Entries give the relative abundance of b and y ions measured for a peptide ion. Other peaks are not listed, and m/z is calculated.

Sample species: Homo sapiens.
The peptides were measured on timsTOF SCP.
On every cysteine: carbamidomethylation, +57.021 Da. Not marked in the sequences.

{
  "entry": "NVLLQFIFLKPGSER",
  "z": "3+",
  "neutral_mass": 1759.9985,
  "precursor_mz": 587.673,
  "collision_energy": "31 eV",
  "peaks": [[1321.726, 56, "y11"], [1046.599, 58, "y9"], [933.515, 79, "y8"], [774.451, 13, "y13(2+)"], [717.909, 64, "y12(2+)"], [673.363, 35, "y6"], [661.367, 69, "y11(2+)"], [597.338, 37, "y10(2+)"], [545.268, 78, "y5"], [448.215, 41, "y4"], [440.287, 53, "b4"], [273.138, 100, "y5(2+)"]]
}

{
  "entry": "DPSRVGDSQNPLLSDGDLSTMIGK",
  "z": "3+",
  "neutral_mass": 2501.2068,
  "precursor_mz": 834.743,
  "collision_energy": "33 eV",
  "peaks": [[1236.614, 34, "y12"], [1123.530, 33, "y11"], [1056.470, 69, "b10"], [1036.498, 51, "y10"], [942.428, 25, "b9"], [933.945, 56, "b18(2+)"], [921.471, 34, "y9"], [877.403, 79, "b17(2+)"], [864.450, 31, "y8"], [819.890, 77, "b16(2+)"], [791.379, 75, "b15(2+)"], [749.423, 52, "y7"], [733.865, 88, "b14(2+)"], [727.337, 34, "b7"], [723.879, 79, "y14(2+)"], [690.349, 77, "b13(2+)"], [636.339, 48, "y6"], [633.807, 100, "b12(2+)"], [618.811, 53, "y12(2+)"], [577.265, 76, "b11(2+)"], [549.307, 48, "y5"], [528.739, 85, "b10(2+)"], [471.717, 95, "b9(2+)"], [456.220, 32, "b4"], [407.688, 58, "b8(2+)"], [317.218, 37, "y3"], [300.119, 20, "b3"]]
}

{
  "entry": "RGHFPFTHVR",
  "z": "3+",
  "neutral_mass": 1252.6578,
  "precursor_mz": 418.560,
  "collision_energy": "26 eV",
  "peaks": [[756.415, 60, "y6"], [659.362, 58, "y5"], [512.294, 63, "y4"], [498.257, 58, "b4"], [452.245, 56, "y7(2+)"], [411.246, 55, "y3"], [378.711, 27, "y6(2+)"], [351.189, 100, "b3"], [298.159, 66, "b5(2+)"]]
}

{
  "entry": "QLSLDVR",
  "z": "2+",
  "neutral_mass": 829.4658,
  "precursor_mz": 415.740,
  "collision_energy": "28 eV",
  "peaks": [[702.414, 35, "y6"], [589.330, 64, "y5"], [502.298, 44, "y4"], [389.214, 50, "y3"], [274.187, 100, "y2"]]
}

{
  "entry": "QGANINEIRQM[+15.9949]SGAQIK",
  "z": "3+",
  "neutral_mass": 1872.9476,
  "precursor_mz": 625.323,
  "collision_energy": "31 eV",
  "peaks": [[1358.648, 27, "b12"], [878.440, 5, "y8"], [873.452, 77, "y16(2+)"], [809.422, 59, "y14(2+)"], [752.401, 57, "y13(2+)"], [695.859, 94, "y12(2+)"], [638.838, 89, "y11(2+)"], [603.346, 52, "y6"], [574.316, 73, "y10(2+)"], [562.794, 100, "b10(2+)"], [517.774, 45, "y9(2+)"], [516.314, 12, "y5"], [371.167, 36, "b4"]]
}

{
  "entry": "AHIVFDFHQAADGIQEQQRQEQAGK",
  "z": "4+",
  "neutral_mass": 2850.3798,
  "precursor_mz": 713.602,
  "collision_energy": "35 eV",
  "peaks": [[1499.756, 7, "y13"], [1085.025, 61, "y19(2+)"], [1011.491, 57, "y18(2+)"], [967.478, 38, "b8"], [944.491, 44, "y8"], [942.962, 78, "y17(2+)"], [878.932, 90, "y16(2+)"], [843.414, 60, "y15(2+)"], [830.420, 50, "b7"], [750.382, 88, "y13(2+)"], [683.351, 70, "b6"], [676.823, 66, "b12(2+)"], [665.329, 87, "y11(2+)"], [660.331, 51, "y6"], [619.309, 86, "b11(2+)"], [583.791, 76, "b10(2+)"], [568.324, 26, "b5"], [548.272, 67, "b9(2+)"], [536.778, 100, "y9(2+)"], [484.243, 28, "b8(2+)"], [421.256, 55, "b4"], [408.720, 44, "y7(2+)"], [403.230, 90, "y4"], [322.187, 79, "b3"], [275.171, 78, "y3"], [138.089, 7, "y3(2+)"]]
}

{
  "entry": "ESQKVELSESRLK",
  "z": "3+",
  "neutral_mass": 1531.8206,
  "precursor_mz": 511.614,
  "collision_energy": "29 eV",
  "peaks": [[1060.600, 45, "y9"], [832.489, 37, "y7"], [814.430, 70, "b7"], [719.405, 61, "y6"], [702.396, 64, "y12(2+)"], [701.346, 32, "b6"], [693.865, 37, "b12(2+)"], [658.880, 51, "y11(2+)"], [632.373, 77, "y5"], [594.851, 75, "y10(2+)"], [572.304, 38, "b5"], [530.803, 51, "y9(2+)"], [503.330, 82, "y4"], [481.269, 60, "y8(2+)"], [416.748, 70, "y7(2+)"], [416.298, 42, "y3"], [360.206, 100, "y6(2+)"]]
}

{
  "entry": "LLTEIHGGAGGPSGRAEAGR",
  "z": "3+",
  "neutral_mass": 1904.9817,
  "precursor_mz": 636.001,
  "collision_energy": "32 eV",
  "peaks": [[1199.588, 39, "y14"], [840.414, 59, "y18(2+)"], [802.413, 49, "b17(2+)"], [789.890, 48, "y17(2+)"], [764.430, 41, "b7"], [725.369, 51, "y16(2+)"], [707.409, 13, "b6"], [702.373, 20, "b15(2+)"], [668.827, 100, "y15(2+)"], [600.297, 75, "y14(2+)"], [571.787, 38, "y13(2+)"], [570.350, 28, "b5"], [503.257, 37, "y5"], [479.247, 71, "y10(2+)"], [475.259, 24, "b10(2+)"], [457.266, 89, "b4"], [328.223, 13, "b3"]]
}

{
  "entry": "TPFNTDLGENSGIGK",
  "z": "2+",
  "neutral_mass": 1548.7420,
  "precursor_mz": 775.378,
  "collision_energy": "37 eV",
  "peaks": [[1204.580, 28, "y12"], [1090.537, 71, "y11"], [874.463, 38, "y9"], [789.378, 39, "b7"], [761.379, 57, "y8"], [676.294, 25, "b6"], [575.315, 91, "y6"], [561.267, 48, "b5"], [461.272, 100, "y5"], [460.219, 42, "b4"], [374.240, 80, "y4"]]
}

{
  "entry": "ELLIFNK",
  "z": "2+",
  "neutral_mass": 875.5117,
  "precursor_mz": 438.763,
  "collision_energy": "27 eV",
  "peaks": [[747.476, 13, "y6"], [634.392, 26, "y5"], [521.308, 61, "y4"], [408.224, 100, "y3"], [261.156, 43, "y2"], [243.134, 28, "b2"]]
}

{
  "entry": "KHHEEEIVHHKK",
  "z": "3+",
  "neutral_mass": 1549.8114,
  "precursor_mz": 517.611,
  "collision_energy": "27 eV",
  "peaks": [[1002.500, 25, "b8"], [903.432, 22, "b7"], [890.521, 35, "y7"], [790.348, 48, "b6"], [761.478, 59, "y6"], [711.865, 94, "y11(2+)"], [702.860, 52, "b11(2+)"], [648.394, 66, "y5"], [643.336, 96, "y10(2+)"], [638.813, 64, "b10(2+)"], [574.807, 69, "y9(2+)"], [570.283, 54, "b9(2+)"], [549.326, 50, "y4"], [532.263, 44, "b4"], [510.285, 53, "y8(2+)"], [501.754, 59, "b8(2+)"], [452.220, 57, "b7(2+)"], [412.267, 68, "y3"], [403.220, 57, "b3"], [395.678, 76, "b6(2+)"], [381.243, 79, "y6(2+)"], [275.208, 83, "y2"], [275.166, 100, "y4(2+)"], [266.161, 75, "b2"]]
}